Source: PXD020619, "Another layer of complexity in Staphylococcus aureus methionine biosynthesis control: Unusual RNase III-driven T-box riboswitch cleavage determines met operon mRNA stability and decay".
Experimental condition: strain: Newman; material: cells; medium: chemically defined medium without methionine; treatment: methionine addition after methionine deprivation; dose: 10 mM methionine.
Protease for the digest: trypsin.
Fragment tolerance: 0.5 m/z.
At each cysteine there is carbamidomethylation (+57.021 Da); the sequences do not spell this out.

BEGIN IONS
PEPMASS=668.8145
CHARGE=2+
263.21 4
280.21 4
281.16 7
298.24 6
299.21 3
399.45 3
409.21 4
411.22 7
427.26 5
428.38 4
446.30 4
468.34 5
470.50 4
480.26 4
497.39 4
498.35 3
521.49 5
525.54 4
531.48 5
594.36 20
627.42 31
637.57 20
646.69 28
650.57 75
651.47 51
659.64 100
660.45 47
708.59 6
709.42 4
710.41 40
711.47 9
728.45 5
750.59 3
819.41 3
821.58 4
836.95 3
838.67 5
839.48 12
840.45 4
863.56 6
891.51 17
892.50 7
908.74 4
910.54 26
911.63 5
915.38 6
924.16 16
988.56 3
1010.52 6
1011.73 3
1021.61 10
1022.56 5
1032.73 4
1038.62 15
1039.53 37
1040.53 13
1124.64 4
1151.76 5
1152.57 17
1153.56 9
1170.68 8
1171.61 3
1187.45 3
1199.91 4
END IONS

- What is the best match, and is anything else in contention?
  MR[Label:13C(6)15N(4)]EAETYFNR[Label:13C(6)15N(4)] (0.99)

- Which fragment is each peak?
    280.21 b2-18
  298.24 b2
  299.21 y2
  409.21 b3-18
  427.26 b3
  446.30 y3
  480.26 b4-18
  498.35 b4
  594.36 y9-18^2+
  627.42 b5
  659.64 parent-18^2+
  710.41 y5
  711.47 y5 isotope
  728.45 b6
  839.48 y6
  840.45 y6 isotope
  891.51 b7
  910.54 y7
  911.63 y7 isotope
  1010.52 a8
  1021.61 b8-17 or y8-18
  1038.62 b8
  1039.53 y8
  1040.53 y8 isotope
  1124.64 a9
  1152.57 b9
  1153.56 b9 isotope

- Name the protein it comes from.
  Uncharacterized protein (NWMN_1739, A0A0H3KDJ8), residues 136 to 145.

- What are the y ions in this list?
  y2, y3, y5, y6, y7 and y8.

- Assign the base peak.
  Assignment for m/z 659.64: parent-18^2+, i.e. the whole peptide after loss of water.

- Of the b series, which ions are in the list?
  b2, b3, b4, b5, b6, b7, b8 and b9.